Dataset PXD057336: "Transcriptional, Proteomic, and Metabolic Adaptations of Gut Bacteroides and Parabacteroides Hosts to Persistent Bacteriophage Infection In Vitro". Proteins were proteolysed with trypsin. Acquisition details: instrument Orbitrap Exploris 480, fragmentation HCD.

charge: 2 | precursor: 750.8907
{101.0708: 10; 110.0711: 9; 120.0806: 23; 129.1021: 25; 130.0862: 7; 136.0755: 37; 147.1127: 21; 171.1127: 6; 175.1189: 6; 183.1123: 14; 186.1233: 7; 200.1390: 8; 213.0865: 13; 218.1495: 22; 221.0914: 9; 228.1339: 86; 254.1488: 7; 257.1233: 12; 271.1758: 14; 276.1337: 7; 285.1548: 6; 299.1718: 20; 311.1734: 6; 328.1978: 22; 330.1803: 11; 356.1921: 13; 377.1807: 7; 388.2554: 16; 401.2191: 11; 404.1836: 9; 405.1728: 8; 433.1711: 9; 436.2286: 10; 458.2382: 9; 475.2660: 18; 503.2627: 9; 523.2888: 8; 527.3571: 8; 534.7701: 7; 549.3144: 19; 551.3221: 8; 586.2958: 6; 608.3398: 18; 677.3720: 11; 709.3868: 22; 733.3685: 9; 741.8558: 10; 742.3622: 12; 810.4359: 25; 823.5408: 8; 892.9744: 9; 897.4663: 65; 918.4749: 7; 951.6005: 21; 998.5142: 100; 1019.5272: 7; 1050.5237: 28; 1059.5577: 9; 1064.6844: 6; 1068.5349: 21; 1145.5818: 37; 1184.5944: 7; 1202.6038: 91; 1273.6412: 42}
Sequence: AGVAGFTSTTGYGIAK (99%)
Elemental formula: C67H105N17O22
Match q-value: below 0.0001
Annotation:
147.11,y1
218.15,y2
388.26,y4
551.32,y5
608.34,y6
709.39,y7
810.44,y8
897.47,y9
998.51,y10
1145.58,y11
1202.60,y12
1273.64,y13
228.13,b3
299.17,b4
356.19,b5
503.26,b6
129.10,y1-H2O
130.09,y1-NH3
1184.59,y12-H2O
586.30,b7-H2O
101.07,a2
200.14,a3
271.18,a4
328.20,a5
475.27,a6
171.11,internal VA
221.09,internal GY
276.13,internal AGF
285.15,internal GVAG
377.18,internal AGFT
120.08,immonium F
136.08,immonium Y